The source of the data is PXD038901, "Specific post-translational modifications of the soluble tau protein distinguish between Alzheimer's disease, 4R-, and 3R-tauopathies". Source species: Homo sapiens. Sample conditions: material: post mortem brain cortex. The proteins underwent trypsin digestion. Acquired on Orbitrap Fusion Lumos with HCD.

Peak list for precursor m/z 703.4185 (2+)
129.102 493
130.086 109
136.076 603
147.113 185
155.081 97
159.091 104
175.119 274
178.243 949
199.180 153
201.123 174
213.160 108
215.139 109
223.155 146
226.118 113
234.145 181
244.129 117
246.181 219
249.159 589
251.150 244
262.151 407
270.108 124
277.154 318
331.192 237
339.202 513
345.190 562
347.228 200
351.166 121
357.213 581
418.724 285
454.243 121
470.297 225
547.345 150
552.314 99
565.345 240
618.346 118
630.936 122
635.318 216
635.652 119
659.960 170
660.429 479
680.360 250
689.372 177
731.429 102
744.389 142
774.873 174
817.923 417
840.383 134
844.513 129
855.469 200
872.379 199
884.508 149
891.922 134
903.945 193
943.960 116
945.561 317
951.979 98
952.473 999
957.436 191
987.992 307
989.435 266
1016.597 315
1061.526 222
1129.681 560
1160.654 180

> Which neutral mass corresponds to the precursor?
1404.822 Da, which is the difference m/z − 1.00728 multiplied by 2.

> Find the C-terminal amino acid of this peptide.
K (lysine).

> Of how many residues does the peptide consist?
Residue count: 12.

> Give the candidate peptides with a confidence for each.
1. YILATLLKEDVK (firm, 99%)

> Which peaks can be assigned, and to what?
147.11 (y1), 246.18 (y2), 618.35 (y5), 731.43 (y6), 844.51 (y7), 945.56 (y8), 1016.60 (y9), 1129.68 (y10), 565.35 (y10²⁺), 277.15 (b2), 1160.65 (b10), 129.10 (y1-H2O), 130.09 (y1-NH3), 357.21 (y6-H2O²⁺), 249.16 (a2), 136.08 (immonium Y)

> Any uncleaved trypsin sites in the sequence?
Yes, 1: after K8.

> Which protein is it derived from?
Aspartate--tRNA ligase, mitochondrial (DARS2, Q6PI48), residues 551 to 562.